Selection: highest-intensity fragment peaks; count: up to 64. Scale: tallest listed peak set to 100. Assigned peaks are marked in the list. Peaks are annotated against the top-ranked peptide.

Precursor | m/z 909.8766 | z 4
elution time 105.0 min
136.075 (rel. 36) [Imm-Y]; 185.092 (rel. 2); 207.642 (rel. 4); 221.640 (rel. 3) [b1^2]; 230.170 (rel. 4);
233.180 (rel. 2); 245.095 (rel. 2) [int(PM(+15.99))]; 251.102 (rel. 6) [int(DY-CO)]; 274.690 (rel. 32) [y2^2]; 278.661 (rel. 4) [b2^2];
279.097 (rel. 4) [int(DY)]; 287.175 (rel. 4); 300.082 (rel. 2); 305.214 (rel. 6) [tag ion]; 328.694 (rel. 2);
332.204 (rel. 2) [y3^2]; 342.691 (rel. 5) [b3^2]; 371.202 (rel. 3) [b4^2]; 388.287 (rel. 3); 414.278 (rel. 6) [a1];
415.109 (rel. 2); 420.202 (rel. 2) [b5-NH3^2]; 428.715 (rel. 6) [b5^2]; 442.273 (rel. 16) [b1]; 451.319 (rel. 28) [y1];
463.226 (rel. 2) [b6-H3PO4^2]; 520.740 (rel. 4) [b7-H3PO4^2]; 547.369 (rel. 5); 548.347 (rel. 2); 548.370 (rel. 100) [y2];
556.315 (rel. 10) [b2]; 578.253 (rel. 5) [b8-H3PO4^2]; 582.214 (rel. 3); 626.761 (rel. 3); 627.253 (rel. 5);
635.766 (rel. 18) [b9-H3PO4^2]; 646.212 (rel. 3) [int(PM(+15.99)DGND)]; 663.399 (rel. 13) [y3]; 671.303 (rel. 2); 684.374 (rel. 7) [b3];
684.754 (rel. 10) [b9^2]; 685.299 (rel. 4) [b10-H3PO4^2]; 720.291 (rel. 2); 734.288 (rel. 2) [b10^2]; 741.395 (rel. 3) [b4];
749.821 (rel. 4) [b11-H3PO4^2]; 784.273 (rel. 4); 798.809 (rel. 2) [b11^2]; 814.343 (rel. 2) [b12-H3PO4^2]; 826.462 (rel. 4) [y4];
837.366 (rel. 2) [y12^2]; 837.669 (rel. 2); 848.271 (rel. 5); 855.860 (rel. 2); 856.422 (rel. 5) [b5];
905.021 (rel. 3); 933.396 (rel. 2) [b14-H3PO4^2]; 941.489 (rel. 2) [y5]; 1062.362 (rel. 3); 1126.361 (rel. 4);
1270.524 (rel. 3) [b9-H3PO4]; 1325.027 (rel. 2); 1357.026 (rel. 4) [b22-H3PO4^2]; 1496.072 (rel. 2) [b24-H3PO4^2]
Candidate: (+304.21)-HNQGDS(+79.97)DDDVEETHPM(+15.99)DGNDSDYDPK(+304.21) (prob. 99%)
Chemical formula: C132[13C]14H217N36[15N]4O64PS; Calculated mass: 3635.4765 Da; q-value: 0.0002; Protein match: REST corepressor 3 (RCOR3, Q9P2K3); Position in protein: 151-176; Taxon: Homo sapiens; Measured neutral mass: 3635.477 Da; Order not shown by the fragments: S6-D9, E12-H14, P15-S21

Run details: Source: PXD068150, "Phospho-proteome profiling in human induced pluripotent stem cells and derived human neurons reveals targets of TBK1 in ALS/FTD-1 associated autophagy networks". Sampled organism(s): Homo sapiens. Experimental condition: method: TMTpro 18-plex, Orbitrap HCD MS2. The digesting enzyme was trypsin. Spectra were acquired by HCD fragmentation.